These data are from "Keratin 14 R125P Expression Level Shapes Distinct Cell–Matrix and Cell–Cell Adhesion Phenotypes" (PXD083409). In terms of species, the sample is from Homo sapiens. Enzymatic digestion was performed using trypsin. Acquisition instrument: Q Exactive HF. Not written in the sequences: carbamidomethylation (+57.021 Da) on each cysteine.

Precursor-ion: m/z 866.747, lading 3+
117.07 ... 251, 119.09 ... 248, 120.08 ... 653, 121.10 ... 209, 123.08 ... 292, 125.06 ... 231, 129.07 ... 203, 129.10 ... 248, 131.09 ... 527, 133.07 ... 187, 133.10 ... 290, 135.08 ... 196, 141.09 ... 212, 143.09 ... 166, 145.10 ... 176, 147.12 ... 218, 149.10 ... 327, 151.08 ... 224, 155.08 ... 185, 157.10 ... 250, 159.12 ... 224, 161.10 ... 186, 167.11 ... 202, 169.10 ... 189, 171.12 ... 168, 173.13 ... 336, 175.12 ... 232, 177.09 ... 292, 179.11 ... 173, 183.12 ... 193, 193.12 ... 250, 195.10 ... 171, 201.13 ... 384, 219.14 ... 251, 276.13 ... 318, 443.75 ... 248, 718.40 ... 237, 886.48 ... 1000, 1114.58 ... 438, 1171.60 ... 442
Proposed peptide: FQLQEVM(+15.99)MEFQGPMPAGMLIER
Probability correct: 50%
Not ruled out: FQLQEVMM(+15.99)EFQGPMPAGMLIER (40%)
The site of the modification is ambiguous.
Source protein: Laminin subunit beta-3 (LAMB3, Q13751)
Residues: 114-135
Matched peaks (top candidate):
886.48 y8
120.08 Imm-F
1171.60 y11
1114.58 y10
276.13 b2
443.75 y8(2+)
718.40 y6